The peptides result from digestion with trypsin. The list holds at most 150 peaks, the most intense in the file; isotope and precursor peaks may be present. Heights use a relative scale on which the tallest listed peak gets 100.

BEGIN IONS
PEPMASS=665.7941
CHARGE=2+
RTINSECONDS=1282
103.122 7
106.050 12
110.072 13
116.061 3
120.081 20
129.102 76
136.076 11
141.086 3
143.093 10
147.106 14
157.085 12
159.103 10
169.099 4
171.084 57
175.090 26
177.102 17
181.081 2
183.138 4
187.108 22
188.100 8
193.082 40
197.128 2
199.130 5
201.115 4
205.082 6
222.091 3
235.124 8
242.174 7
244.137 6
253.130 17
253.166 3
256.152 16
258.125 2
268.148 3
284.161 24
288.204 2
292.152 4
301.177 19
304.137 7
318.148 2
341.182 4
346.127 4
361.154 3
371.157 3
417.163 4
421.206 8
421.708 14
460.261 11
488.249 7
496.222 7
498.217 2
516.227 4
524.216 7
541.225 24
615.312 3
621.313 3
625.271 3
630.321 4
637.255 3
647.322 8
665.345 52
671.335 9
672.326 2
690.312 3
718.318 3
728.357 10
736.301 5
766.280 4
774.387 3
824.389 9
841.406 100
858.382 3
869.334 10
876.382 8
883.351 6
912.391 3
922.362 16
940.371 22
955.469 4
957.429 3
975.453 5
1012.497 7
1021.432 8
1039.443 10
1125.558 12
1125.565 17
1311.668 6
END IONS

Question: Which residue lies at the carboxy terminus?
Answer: Serine (S)

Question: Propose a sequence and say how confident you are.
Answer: {"GVM(+15.99)GYTEDAVVSS": 0.99}

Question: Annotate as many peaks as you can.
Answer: 106.050 y1 | 193.082 y2 | 292.152 y3 | 304.137 b3 | 361.154 b4 | 524.216 b5 | 625.271 b6 | 869.334 b8 | 940.371 b9 | 1039.443 b10 | 690.312 b7-CH4SO | 736.301 b7-H2O | 922.362 b9-H2O | 1021.432 b10-H2O | 129.102 a2 | 496.222 a5 | 346.127 TED internal | 417.163 TEDA internal | 136.076 Y immonium

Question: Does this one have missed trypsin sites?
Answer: None present.

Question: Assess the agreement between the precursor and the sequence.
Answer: That is an error of -1.7 ppm, since the calculated m/z is 665.7952.

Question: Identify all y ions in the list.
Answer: y1, y2 and y3.